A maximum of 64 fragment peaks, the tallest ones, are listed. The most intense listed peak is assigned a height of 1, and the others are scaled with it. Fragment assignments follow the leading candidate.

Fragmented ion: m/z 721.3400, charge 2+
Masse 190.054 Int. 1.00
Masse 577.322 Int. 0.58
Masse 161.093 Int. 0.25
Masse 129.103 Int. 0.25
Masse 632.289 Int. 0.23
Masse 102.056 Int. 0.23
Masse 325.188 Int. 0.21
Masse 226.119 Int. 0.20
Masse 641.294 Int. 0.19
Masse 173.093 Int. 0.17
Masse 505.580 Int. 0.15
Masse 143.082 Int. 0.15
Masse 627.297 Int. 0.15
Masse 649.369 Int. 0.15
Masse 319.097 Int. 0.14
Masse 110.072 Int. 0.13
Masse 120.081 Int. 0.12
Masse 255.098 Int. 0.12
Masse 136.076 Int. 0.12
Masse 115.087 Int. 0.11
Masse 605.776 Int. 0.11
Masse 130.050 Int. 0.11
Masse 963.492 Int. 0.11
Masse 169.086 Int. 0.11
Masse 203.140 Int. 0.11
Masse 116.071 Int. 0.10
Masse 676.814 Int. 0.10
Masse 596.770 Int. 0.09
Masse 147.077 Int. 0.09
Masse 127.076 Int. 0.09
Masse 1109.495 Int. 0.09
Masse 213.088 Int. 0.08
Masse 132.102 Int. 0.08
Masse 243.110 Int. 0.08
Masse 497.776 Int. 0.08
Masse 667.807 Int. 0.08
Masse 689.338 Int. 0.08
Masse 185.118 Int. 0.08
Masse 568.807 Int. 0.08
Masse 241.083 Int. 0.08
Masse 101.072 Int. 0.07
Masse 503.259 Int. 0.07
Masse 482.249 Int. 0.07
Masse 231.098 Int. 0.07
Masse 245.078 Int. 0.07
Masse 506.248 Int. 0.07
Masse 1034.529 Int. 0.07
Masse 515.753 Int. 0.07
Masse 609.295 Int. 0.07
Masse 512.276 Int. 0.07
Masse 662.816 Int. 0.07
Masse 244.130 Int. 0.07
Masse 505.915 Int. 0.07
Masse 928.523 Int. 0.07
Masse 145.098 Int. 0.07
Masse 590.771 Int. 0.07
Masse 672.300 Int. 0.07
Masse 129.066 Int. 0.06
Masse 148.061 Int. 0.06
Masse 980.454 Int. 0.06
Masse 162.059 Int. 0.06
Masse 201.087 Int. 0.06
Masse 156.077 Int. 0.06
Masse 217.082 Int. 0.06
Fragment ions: 190.054 = b1 | 161.093 = y2 | 632.289 = b11-H2O^2 | 102.056 = imm. E | 226.119 = internal-TAA-H2O | 641.294 = b11^2 | 143.082 = y2-H2O | 319.097 = b2 | 110.072 = imm. H | 255.098 = b2-CH4SO | 605.776 = b10^2 | 676.814 = b12^2 | 596.770 = b10-H2O^2 | 1109.495 = b9 | 667.807 = b12-H2O^2 | 689.338 = precursor-CH4SO^2 | 244.130 = internal-TAA | 980.454 = b8 | 162.059 = a1
Sequence: [Acetyl]-M[Oxidation]EPLHKDAETAAA - 99%
Formula: C60H96N16O23S; Monoisotopic mass: 1440.6555 Da; Error: +6.9 ppm; Intensity explained: 42%; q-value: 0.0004; From protein: Protein stum homolog (Stum, Q0VBF8); Location: 1-13; Organism: Mus musculus; Order not shown by the fragments: P3-A8

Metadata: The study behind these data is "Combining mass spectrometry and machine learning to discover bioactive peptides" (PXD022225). The origin of the sample is Mus musculus. Sample conditions: material: brain; strain: C57BL/KS; genotype: Lepr db/+; health: lean control; time: age 15 weeks. Which protease was used? None; the peptides were measured undigested. The spectra were recorded with HCD fragmentation.